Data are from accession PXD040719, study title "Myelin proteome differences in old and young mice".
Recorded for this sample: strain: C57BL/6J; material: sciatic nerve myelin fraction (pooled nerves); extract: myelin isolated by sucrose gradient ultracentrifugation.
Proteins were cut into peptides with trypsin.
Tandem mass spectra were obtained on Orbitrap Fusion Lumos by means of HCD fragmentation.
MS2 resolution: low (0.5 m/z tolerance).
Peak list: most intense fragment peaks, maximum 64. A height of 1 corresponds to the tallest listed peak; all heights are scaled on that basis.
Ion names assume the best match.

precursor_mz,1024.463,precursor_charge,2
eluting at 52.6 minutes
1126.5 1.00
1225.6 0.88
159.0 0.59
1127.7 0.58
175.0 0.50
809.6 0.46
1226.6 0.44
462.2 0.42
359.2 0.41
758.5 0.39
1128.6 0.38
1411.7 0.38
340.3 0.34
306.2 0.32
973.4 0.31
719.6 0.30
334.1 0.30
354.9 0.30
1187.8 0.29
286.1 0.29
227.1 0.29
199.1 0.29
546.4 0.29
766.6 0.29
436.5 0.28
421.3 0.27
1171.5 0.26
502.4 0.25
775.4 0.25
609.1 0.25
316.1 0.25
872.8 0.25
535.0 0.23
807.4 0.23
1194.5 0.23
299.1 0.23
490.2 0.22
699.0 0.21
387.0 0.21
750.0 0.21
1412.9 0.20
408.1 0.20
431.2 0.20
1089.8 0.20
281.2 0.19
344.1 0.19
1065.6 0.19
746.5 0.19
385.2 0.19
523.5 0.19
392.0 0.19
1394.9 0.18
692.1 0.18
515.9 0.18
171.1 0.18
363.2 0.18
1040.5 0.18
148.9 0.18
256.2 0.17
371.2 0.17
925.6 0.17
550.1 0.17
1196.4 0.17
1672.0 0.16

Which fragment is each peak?
159.0 = imm. W, 175.0 = y1, 306.2 = a2, 316.1 = b2-H2O, 334.1 = b2, 421.3 = b3, 462.2 = y3, 490.2 = b4-H2O, 609.1 = y4 or a5, 809.6 = y6, 1126.5 = y9, 1127.7 = y9 iso1, 1225.6 = y10, 1226.6 = y10 iso1, 1411.7 = y11, 1412.9 = y11 iso1

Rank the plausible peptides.
FWSSEWVSDDISFTWR (confident, 99%)

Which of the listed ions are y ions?
y1, y3, y6, y9, y10 and y11.